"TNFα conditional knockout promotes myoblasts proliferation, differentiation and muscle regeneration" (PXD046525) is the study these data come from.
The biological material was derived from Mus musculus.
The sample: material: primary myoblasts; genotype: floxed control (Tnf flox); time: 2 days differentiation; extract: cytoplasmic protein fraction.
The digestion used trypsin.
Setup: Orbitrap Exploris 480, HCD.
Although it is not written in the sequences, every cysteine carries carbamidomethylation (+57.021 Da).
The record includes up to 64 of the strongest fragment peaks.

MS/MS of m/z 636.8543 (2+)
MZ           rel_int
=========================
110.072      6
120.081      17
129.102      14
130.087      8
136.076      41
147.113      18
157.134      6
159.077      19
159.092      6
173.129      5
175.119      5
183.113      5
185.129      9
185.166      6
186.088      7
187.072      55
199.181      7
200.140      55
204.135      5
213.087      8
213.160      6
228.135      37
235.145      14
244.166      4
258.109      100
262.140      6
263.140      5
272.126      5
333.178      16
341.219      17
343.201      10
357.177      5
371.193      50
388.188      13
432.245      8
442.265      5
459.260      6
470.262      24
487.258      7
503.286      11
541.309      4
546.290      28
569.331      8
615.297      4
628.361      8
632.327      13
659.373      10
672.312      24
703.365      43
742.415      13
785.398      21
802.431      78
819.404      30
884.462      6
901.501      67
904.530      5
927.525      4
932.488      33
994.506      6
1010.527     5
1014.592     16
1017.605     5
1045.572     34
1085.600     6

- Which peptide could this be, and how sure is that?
  NIIICLPTGSGK (confidence 0.99)

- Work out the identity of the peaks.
  200.14 a2
228.14 b2
1045.57 y10
932.49 y9
819.40 y8
546.29 y6
147.11 y1
341.22 b3
129.10 y1-H2O
659.37 y7
130.09 y1-NH3
204.14 y2
Looks chimeric with: DAALVVAEAVADK (2+, m/z 636.35): b2 187.07, b3 258.11, y2 262.14, y3 333.18, b4 371.19, y4 432.25, b5 470.26, y5 503.29, b6 569.33, y6 632.33, y7 703.37, y8 802.43, y9 901.50, y10 1014.59